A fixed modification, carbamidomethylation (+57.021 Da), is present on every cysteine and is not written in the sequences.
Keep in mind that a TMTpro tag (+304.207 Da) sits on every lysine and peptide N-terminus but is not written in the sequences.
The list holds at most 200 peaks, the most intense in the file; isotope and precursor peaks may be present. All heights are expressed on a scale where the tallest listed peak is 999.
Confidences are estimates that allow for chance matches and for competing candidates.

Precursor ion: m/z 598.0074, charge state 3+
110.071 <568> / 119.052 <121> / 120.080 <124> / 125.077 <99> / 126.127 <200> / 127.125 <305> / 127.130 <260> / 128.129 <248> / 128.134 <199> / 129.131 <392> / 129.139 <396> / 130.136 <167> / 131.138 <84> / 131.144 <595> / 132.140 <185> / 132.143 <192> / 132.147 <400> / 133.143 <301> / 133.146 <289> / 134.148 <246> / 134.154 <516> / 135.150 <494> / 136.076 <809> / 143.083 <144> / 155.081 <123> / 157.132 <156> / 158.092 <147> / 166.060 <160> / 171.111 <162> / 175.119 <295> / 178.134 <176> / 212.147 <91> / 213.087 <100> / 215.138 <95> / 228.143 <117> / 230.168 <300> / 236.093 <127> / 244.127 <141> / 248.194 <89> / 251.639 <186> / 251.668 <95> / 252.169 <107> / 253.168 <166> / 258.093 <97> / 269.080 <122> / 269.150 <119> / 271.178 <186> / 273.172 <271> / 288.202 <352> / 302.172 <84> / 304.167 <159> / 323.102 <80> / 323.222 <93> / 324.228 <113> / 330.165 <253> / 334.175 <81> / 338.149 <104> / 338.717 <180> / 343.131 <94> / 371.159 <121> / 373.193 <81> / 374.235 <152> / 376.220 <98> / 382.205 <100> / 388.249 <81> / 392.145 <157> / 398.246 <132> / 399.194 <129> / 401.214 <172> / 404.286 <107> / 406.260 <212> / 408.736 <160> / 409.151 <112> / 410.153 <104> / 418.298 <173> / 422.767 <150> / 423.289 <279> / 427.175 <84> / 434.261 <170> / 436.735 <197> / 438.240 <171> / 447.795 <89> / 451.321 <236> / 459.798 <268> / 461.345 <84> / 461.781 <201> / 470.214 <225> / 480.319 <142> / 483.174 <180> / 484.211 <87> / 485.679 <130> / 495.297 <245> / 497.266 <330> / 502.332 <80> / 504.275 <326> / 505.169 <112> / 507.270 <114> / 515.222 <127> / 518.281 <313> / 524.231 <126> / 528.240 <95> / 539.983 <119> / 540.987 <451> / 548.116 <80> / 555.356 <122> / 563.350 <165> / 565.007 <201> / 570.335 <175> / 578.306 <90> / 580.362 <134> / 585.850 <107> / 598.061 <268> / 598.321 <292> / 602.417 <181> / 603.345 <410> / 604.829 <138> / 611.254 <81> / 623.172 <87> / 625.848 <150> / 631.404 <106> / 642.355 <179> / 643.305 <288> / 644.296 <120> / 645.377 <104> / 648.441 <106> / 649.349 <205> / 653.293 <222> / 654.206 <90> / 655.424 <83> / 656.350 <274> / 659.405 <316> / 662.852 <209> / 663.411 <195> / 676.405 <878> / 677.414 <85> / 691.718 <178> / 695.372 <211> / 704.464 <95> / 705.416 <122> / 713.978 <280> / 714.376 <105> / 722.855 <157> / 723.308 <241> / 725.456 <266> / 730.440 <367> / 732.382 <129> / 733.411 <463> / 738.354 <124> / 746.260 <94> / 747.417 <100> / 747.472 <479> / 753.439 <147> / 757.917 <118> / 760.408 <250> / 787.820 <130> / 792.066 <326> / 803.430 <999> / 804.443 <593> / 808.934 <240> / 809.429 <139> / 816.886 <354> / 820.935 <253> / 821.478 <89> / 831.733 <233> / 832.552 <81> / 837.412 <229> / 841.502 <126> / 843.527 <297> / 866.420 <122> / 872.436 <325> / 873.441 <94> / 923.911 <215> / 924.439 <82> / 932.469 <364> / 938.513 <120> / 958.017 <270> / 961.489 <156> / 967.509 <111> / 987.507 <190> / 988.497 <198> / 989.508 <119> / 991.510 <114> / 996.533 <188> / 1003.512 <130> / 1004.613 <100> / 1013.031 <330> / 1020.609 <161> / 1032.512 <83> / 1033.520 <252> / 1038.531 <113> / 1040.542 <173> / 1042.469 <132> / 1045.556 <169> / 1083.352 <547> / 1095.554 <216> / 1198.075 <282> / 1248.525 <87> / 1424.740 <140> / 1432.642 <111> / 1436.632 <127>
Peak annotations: reporter at 126.127, reporter at 127.125, reporter at 127.130, reporter at 128.129, reporter at 128.134, reporter at 129.131, reporter at 129.139, reporter at 130.136, reporter at 131.138, reporter at 131.144, reporter at 132.140, reporter at 132.143, reporter at 132.147, reporter at 133.143, reporter at 133.146, reporter at 134.148, reporter at 134.154, reporter at 135.150, y1-NH3+ at 158.092, y1+ at 175.119, y4-NH3++ at 244.127, y2-NH3+ at 271.178, b2-H2O++ at 273.172, y2+ at 288.202, y5++ at 302.172, internal-SEL at 330.165, b3++ at 338.717, b4++ at 374.235, b1+ at 406.260, b6++ at 495.297, y4+ at 504.275, b2+ at 563.350, y5+ at 603.345, a3+ at 648.441, b3-NH3+ at 659.405, y6-H2O+ at 714.376, b4-NH3+ at 730.440, y6+ at 732.382, b4+ at 747.472, y7+ at 803.430, b5-NH3+ at 843.527, y8+ at 932.469, y9+ at 1045.556
Top hit: TR[Deamidated]LALEAEVSELR
Est. probability: 0.60
Lower-ranked matches: nothing close

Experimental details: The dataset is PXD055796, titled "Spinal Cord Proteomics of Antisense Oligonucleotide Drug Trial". The sample derives from Homo sapiens. Sample conditions: run type: fraction series; material: spinal cord tissue; extract: high-pH reversed-phase peptide fraction; fraction: 56. The digest was prepared with trypsin. Instrument = Orbitrap Astral; fragmentation = HCD.